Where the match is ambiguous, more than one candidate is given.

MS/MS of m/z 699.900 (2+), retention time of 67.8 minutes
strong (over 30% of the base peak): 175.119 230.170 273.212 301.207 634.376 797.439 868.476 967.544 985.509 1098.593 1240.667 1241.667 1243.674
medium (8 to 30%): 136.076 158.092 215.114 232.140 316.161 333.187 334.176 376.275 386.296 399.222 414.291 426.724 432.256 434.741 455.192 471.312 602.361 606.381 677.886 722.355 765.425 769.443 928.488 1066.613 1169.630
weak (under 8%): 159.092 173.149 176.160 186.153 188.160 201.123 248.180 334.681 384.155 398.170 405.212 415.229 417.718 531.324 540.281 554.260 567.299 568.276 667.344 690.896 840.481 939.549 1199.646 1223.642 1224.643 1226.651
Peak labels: 175.119 [y1]; 232.140 [y2]; 333.187 [y3]; 432.256 [y4]; 531.324 [y5]; 602.361 [y6]; 765.425 [y7]; 928.488 [y8]; 985.509 [y9]; 1098.593 [y10]; 301.207 [b1]; 414.291 [b2]; 471.312 [b3]; 634.376 [b4]; 797.439 [b5]; 868.476 [b6]; 967.544 [b7]; 1066.613 [b8]; 158.092 [y1-NH3]; 215.114 [y2-NH3]; 316.161 [y3-NH3]; 415.229 [y4-NH3]; 273.212 [a1]; 386.296 [a2]; 606.381 [a4]; 769.443 [a5]; 840.481 [a6]; 939.549 [a7]; 690.896 [prec-H2O 2+]; 201.123 [int VT]; 334.176 [int LGY]; 384.155 [int GYY]; 398.170 [int YYA]; 455.192 [int GYYA]; 136.076 [imm Y]; 230.170 [cleaved tag]
Candidate peptides: {"[TMT6plex]-ALGYYAVVTGR": 0.99}
Mods: a TMT 6/10/11-plex tag on the N-terminus
Elemental formula: C62[13C]4H104N15[15N]O17
Monoisotopic mass: 1397.7870 Da
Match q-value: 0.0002

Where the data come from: The material is from Drosophila melanogaster. Conditions of this sample: run type: fraction series; strain: w1118; material: thorax (skeletal muscle), male; mixed conditions: age 1 week and 8 weeks; fraction: 10. Proteolytic enzyme: trypsin. The peptide ions were fragmented by HCD; the mass spectrometer was Orbitrap Fusion.